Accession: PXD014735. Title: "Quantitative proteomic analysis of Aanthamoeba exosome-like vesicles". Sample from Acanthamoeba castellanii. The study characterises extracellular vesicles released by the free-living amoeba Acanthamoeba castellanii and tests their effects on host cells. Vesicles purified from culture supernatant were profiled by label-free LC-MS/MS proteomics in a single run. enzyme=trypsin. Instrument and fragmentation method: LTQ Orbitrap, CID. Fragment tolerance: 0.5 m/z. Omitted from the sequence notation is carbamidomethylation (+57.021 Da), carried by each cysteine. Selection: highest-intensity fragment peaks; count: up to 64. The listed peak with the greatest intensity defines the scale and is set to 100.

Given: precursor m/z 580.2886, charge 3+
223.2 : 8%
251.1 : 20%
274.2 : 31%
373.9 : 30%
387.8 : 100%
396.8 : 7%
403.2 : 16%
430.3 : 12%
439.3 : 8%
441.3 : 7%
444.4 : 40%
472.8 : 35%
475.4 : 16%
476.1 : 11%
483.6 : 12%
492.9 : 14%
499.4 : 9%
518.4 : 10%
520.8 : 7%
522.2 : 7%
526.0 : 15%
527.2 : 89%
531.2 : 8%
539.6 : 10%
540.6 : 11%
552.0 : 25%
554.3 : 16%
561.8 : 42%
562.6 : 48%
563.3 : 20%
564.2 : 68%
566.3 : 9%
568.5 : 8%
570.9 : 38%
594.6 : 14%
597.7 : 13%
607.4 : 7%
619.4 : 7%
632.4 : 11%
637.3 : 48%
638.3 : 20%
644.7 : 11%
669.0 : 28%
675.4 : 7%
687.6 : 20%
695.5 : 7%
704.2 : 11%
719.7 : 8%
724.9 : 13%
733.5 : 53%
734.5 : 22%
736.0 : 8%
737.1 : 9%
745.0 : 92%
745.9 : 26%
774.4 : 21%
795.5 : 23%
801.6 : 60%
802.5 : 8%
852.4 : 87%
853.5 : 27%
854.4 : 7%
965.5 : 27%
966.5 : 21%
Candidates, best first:
1. HLDTVAHLGYNDEVR - firm, 99%
Modifications: none | Elemental formula: C75H115N23O25 | Mass error: +0.3 ppm | Bonds covered: 12 of 14 | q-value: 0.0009 | Protein match: Laminin egflike (Domains iii and v) domain containing protein (ACA1_390170, L8GPZ0) | Location: 943-957 | Organism: Acanthamoeba castellanii | Measured neutral mass: 1737.844 Da
Annotated peaks: 274.2 [y2 +VR], 403.2 [y3 +E], 518.4 [y4 +D], 632.4 [y5 +N], 795.5 [y6 +Y], 852.4 [y7 +G], 965.5 [y8 +L], 552.0 [y9++ +H], 687.6 [y12++ +TVA], 745.0 [y13++ +D], 801.6 [y14++ +L], 251.1 [b2 +HL], 566.3 [b5 +DTV], 774.4 [b7 +AH], 387.8 [b7++], 444.4 [b8++ +L], 472.8 [b9++ +G], 554.3 [b10++ +Y], 669.0 [b12++ +ND], 733.5 [b13++ +E], 736.0 [y13-H2O++], 619.4 [b6-H2O], 223.2 [a2], 439.3 [a4], 637.3 [b6 or y11++], 853.5 [y7 isotope], 966.5 [y8 isotope]